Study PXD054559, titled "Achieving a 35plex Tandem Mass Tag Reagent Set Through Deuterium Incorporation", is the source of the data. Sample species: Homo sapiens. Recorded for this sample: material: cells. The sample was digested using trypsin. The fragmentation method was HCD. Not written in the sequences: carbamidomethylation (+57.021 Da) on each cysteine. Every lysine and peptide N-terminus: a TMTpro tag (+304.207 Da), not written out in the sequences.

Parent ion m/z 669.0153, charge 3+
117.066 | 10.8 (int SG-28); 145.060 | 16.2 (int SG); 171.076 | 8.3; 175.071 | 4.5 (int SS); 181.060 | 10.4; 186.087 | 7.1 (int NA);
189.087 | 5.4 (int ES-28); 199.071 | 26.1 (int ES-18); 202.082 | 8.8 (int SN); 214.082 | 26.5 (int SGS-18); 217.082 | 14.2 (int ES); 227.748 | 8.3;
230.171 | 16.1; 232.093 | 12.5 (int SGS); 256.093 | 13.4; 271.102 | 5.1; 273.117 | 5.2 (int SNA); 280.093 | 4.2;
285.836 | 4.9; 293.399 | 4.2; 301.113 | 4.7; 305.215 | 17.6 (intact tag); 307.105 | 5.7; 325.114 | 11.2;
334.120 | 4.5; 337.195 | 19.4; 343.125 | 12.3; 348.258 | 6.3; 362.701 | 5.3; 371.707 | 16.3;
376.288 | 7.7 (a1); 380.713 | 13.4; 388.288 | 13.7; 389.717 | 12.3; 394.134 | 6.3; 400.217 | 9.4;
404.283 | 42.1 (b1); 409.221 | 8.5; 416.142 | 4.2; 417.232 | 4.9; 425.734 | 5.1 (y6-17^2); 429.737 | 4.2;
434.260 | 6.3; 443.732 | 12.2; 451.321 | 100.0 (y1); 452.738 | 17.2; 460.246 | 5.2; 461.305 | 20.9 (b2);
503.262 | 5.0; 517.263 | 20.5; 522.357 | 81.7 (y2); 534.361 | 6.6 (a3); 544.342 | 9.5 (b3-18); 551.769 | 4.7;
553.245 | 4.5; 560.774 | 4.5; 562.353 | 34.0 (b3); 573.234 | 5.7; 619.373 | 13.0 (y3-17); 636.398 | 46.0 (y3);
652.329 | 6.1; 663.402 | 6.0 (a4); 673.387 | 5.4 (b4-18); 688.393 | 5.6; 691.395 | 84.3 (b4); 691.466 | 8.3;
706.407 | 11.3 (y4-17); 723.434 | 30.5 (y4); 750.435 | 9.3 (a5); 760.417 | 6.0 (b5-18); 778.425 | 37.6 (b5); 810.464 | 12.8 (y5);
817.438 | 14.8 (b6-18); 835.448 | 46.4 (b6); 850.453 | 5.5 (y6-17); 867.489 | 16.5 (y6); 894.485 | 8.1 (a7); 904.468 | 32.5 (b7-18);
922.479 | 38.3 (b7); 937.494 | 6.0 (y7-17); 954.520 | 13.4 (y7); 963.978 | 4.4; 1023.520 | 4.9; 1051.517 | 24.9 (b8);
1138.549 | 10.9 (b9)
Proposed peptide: VGTESGSESGSSNAK
Probability correct: 0.99
Modifications: only the fixed ones
Formula: C69[13C]14H139N19[15N]4O33
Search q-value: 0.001
Taxon: Homo sapiens
Residues the ladder does not order: none